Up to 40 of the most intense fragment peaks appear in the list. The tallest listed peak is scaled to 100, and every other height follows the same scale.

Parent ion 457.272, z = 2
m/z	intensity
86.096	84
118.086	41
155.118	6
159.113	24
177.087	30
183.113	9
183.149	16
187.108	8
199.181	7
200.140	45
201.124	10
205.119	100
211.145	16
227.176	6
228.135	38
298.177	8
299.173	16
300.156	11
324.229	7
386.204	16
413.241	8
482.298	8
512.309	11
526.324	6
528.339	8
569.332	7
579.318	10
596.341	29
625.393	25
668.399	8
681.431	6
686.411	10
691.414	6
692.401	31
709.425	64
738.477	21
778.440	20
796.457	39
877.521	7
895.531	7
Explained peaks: imm. L/I 86.10, y1 118.09, internal-LS-H2O 183.11, internal-PL-CO 183.15, y2-H2O 187.11, internal-LL-CO 199.18, a2 200.14, internal-LS 201.12, y2 205.12, internal-PL 211.15, internal-LL 227.18, b2 228.14, internal-SPL 298.18, b3 299.17, internal-PLL 324.23, b4 386.20, y5 528.34, b6-NH3 579.32, b6 596.34, y7-H2O 668.40, a7 681.43, y7 686.41, b7-H2O 691.41, b7-NH3 692.40, b7 709.43, b8-H2O 778.44, b8 796.46
Putative IDs: {"NLASPLLSV": "almost certain"}
Chemical formula: C41H72N10O13; Theoretical neutral mass: 912.5280 Da; Bond coverage: 6 of 8; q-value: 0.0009; Protein: Propionyl-CoA carboxylase alpha chain, mitochondrial (PCCA, P05165); Residues: 597-605; Measured neutral mass: 912.529 Da; Stretches of unproven order: N1-L2, P5-L6

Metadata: Sampled organism(s): Homo sapiens. Recorded for this sample: run type: fraction series; strain: SK-N-MC expressing HLA-A*02:01; material: cells; health: Ewing sarcoma; treatment: untreated; extract: HLA class I peptides (bb7.2 immunoprecipitation); fraction: 8. Prep note: protease digestion skipped. Acquisition was done on Orbitrap Fusion.